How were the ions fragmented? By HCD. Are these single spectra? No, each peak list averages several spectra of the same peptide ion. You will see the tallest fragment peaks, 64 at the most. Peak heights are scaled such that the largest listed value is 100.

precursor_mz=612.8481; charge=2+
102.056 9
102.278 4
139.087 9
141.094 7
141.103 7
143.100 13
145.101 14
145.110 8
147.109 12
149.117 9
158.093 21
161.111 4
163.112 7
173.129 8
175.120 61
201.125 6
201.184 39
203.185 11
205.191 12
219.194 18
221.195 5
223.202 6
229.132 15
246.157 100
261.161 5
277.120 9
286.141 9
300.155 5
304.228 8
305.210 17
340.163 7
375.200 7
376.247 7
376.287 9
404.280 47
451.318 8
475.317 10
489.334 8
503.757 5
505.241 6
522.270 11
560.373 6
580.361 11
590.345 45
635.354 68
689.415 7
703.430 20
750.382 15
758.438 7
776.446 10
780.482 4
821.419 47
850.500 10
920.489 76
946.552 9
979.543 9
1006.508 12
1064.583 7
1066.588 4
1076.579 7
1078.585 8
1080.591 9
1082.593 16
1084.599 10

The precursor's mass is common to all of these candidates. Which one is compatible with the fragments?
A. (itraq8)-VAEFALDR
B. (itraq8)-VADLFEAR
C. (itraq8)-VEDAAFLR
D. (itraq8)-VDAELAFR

(itraq8)-VADLFEAR, choice B.

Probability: 0.99
Assignments: [(102.056, "immonium E"), (158.093, "y1-NH3"), (175.120, "y1"), (229.132, "y2-NH3"), (246.157, "y2"), (261.161, "LF internal"), (277.120, "FE internal"), (300.155, "ADL internal"), (305.210, "cleaved tag"), (375.200, "y3"), (376.287, "a1"), (404.280, "b1"), (475.317, "b2"), (505.241, "y4-NH3"), (522.270, "y4"), (590.345, "b3"), (635.354, "y5"), (703.430, "b4"), (750.382, "y6"), (821.419, "y7"), (850.500, "b5"), (979.543, "b6")]